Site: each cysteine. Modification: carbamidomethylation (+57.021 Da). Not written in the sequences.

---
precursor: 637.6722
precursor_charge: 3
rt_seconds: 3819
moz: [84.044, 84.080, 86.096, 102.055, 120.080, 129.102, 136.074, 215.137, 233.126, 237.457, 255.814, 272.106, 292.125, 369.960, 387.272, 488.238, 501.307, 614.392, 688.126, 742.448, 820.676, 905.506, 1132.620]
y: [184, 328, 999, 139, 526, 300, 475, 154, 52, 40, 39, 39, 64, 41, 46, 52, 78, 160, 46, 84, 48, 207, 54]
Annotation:
  387.272 y3
  501.307 y4
  614.392 y5
  742.448 y6
  905.506 y7
  1132.620 y10
  102.055 a1
  215.137 a2
  292.125 int(YQ)
  84.044 immonium E-H2O
  86.096 immonium L/I
  120.080 immonium F
  136.074 immonium Y
Ranking:
  ELFEPYGAVYQINVLR (good, 90%)
Modifications: none
Error: +0.5 ppm
Intensity explained: 76%
Backbone bonds with an ion: 6 of 15
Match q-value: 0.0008
Source protein: CUGBP Elav-like family member 2 (Celf2, Q9Z0H4)
Residues: 58-73
Residues the ladder does not order: E1-Y6, G7-V9, V14-R16

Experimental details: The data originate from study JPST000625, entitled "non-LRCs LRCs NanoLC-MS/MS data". In terms of species, the sample is from Mus musculus. Digestion of the proteins employed trypsin. MS/MS acquired on Q Exactive.